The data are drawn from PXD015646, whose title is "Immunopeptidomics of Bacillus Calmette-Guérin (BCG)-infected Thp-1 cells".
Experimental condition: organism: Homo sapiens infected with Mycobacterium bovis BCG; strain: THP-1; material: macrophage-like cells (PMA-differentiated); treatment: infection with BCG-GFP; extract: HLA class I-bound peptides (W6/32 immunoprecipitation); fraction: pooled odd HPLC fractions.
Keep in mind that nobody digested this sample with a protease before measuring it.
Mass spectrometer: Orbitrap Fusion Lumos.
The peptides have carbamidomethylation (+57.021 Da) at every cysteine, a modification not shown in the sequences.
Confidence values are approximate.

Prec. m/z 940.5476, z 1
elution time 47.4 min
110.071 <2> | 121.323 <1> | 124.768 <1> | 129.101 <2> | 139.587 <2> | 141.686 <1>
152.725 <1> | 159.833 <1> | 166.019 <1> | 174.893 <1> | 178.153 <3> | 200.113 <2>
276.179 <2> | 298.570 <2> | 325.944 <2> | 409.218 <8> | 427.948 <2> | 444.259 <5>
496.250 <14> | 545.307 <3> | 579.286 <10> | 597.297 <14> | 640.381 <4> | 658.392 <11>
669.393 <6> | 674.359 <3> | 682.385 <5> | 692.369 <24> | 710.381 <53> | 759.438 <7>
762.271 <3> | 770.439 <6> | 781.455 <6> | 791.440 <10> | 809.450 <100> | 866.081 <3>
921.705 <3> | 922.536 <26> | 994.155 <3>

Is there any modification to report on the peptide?
No, there is none to report.

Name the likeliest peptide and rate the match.
VATHSTLVL
Conf.: 99%

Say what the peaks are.
immonium H 110.071, b4 409.218, b5 496.250, b6-H2O 579.286, b6 597.297, y6 669.393, a7 682.385, b7-H2O 692.369, b7 710.381, y7 770.439, a8 781.455, b8-H2O 791.440, b8 809.450, parent-H2O 922.536

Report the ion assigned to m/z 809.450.
What appears at m/z 809.450 is b8, namely the first 8 residues (VATHSTLV), charge 1+.

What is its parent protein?
Msx2-interacting protein (SPEN, Q96T58, Homo sapiens), residues 2880 to 2888.

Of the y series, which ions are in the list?
y6 and y7.